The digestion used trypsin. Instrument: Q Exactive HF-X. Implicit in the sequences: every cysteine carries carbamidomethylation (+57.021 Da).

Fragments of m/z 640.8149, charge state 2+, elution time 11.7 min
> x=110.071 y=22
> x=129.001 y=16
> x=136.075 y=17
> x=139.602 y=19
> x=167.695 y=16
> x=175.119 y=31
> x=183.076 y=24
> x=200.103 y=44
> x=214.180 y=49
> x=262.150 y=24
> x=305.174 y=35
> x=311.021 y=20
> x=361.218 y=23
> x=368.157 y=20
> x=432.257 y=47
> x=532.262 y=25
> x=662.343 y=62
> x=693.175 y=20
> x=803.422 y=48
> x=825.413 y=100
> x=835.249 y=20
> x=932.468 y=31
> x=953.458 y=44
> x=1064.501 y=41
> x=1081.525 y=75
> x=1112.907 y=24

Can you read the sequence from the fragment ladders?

Precursor record: m/z 640.8149 | charge 2+ | neutral mass 1279.615 Da.

Stepping through the y ions from the C-terminus, beginning from water plus a proton (19.018):
y1 175.119: +156.101 = R
y2 262.150: +87.031 = S
y3 361.218: +99.068 = V
y4 432.257: +71.039 = A
y6 662.343: +230.086 = a gap that fits E + T (order open)
y7 825.413: +163.070 = Y
y8 953.458: +128.045 = Q
y9 1081.525: +128.067 = Q
Taking the last y ion from MH+ leaves 199.10 = a gap that fits A + Q (order open)

Reading, N- to C-terminus: {199.10}QQY{230.086}AVSR (unresolved stretches are given as masses).

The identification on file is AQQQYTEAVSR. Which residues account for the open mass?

AQ accounts for the 199.10 gap (calc. 199.096).
TE accounts for the 230.086 gap (calc. 230.090).
Calculated mass 1279.616 Da; observed 1279.615 Da.

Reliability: high, 99%
Ion assignments: 136.075 -> imm Y, 175.119 -> y1, 183.076 -> b2-NH3, 200.103 -> b2, 262.150 -> y2, 361.218 -> y3, 432.257 -> y4, 532.262 -> y9-H2O(2+), 662.343 -> y6, 825.413 -> y7, 953.458 -> y8, 1064.501 -> y9-NH3, 1081.525 -> y9